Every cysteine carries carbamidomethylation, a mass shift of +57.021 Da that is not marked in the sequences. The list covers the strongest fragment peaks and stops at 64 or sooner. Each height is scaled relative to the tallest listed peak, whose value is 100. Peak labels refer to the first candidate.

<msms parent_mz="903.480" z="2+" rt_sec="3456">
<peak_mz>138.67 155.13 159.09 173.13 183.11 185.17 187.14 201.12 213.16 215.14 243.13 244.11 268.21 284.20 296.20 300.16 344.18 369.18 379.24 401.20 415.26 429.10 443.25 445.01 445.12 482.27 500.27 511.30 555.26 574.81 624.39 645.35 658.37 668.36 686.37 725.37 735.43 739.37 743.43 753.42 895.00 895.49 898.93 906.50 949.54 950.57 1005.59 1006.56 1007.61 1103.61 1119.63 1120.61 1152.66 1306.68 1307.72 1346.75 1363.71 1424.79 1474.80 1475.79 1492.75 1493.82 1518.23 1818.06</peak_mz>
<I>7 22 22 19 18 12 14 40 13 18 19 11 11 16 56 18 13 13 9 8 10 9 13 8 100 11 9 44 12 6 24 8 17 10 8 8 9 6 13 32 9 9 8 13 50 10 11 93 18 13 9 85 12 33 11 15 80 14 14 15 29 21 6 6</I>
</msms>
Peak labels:
  155.13 y1 +K(+8)
  268.21 y2 +I
  511.30 y4 +DQ
  624.39 y5 +I
  753.42 y6 +E
  949.54 y8 +PV
  1006.56 y9 +G
  1120.61 y10 +N
  1306.68 y11 +W
  1363.71 y12 +G
  1492.75 y13 +E
  201.12 b2 +VT
  443.25 b4 +IE
  500.27 b5 +G
  379.24 y3-NH3
  183.11 b2-H2O
  296.20 b3-H2O
  173.13 a2
  187.14 internal-TI-CO
  215.14 internal-TI
  243.13 internal-IE
  244.11 internal-GW
  300.16 internal-IEG
  401.20 internal-TIEG
  159.09 W immonium
Top hit: VTIEGWNGPVEIDQIK(+8) (confidence 99%)
Calculated mass: 1804.9451 Da | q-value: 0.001 | Taxon: Escherichia coli | Measured neutral mass: 1804.945 Da | Stretches of unproven order: V1-T2, P9-V10, D13-Q14

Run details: Source organism: Escherichia coli. The sample was digested using trypsin. Fragmentation by HCD; spectra measured on LTQ Orbitrap Elite.